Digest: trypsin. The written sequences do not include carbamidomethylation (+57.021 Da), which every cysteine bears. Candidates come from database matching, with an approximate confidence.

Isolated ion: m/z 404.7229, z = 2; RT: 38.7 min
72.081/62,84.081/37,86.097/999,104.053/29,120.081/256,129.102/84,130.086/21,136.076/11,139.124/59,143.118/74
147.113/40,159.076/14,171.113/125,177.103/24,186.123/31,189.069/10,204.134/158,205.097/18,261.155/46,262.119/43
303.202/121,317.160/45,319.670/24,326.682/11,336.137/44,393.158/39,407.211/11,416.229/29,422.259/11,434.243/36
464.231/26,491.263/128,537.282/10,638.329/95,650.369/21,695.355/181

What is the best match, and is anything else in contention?
LGFGMVGK, near certain

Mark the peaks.
| m/z | ion |
|---|---|
| 147.113 | y1 |
| 204.134 | y2 |
| 303.202 | y3 |
| 434.243 | y4 |
| 491.263 | y5 |
| 638.329 | y6 |
| 319.670 | y6 2+ |
| 695.355 | y7 |
| 171.113 | b2 |
| 129.102 | y1-H2O |
| 130.086 | y1-NH3 |
| 186.123 | y2-H2O |
| 143.118 | a2 |
| 177.103 | internal-GF-CO |
| 189.069 | internal-GM |
| 205.097 | internal-GF |
| 262.119 | internal-GFG |
| 336.137 | internal-FGM |
| 393.158 | internal-GFGM |
| 72.081 | imm. V |
| 84.081 | imm. K-NH3 |
| 86.097 | imm. L/I |
| 104.053 | imm. M |
| 120.081 | imm. F |

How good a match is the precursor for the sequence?
-0.1 ppm, based on a calculated m/z of 404.7229.